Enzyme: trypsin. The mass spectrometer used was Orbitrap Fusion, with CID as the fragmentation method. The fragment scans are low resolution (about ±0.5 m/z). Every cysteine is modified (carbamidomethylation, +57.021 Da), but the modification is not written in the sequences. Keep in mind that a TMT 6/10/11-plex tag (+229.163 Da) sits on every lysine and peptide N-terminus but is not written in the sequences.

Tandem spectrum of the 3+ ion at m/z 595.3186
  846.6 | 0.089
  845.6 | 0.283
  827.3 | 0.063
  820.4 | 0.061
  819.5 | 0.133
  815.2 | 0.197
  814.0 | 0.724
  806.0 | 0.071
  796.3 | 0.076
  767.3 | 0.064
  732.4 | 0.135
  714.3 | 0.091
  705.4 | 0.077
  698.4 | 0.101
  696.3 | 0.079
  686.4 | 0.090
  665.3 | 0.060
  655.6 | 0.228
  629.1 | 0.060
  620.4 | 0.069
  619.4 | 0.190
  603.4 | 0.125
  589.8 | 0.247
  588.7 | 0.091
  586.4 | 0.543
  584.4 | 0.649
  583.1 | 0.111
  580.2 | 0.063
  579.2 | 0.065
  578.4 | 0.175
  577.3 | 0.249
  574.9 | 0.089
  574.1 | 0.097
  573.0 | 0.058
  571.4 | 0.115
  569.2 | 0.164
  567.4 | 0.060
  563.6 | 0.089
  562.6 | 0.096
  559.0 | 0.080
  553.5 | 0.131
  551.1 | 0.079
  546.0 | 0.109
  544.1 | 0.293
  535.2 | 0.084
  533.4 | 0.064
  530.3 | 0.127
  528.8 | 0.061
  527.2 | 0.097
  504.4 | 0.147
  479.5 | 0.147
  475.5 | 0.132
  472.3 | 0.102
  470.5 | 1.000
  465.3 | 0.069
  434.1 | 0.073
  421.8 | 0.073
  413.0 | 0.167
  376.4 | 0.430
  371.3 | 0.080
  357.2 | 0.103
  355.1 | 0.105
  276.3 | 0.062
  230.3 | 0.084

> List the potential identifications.
YCRDDIEQVK
How sure: 0.99
Runners-up: none

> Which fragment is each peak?
* 376.4 = y1
* 413.0 = b4^2
* 470.5 = b5^2
* 475.5 = y2
* 527.2 = b6^2
* 553.5 = b2
* 586.4 = y3-17
* 589.8 = precursor-18^3
* 603.4 = y3
* 655.6 = b8^2
* 732.4 = y4
* 845.6 = y5
* 846.6 = y5 isotope